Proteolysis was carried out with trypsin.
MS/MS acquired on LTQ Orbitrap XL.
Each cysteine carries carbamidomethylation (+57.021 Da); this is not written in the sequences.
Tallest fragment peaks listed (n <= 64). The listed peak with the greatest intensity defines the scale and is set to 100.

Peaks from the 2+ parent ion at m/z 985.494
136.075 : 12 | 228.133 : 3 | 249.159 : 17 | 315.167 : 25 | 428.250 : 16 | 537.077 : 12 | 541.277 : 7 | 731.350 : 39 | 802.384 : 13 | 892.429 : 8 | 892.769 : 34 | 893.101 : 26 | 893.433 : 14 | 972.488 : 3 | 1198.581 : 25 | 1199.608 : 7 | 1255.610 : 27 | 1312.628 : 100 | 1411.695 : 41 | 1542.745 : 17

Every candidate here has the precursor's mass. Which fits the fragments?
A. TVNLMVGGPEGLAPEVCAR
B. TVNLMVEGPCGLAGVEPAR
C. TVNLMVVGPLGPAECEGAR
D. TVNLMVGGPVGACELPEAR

Candidate A: TVNLMVGGPEGLAPEVCAR.

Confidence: 99%
Peaks accounted for:
ion	m/z
internal-NL	228.133
b3	315.167
b4	428.250
b5-H2O	541.277
y6	731.350
y7	802.384
y9	972.488
y11	1198.581
y12	1255.610
y13	1312.628
y14	1411.695
y15	1542.745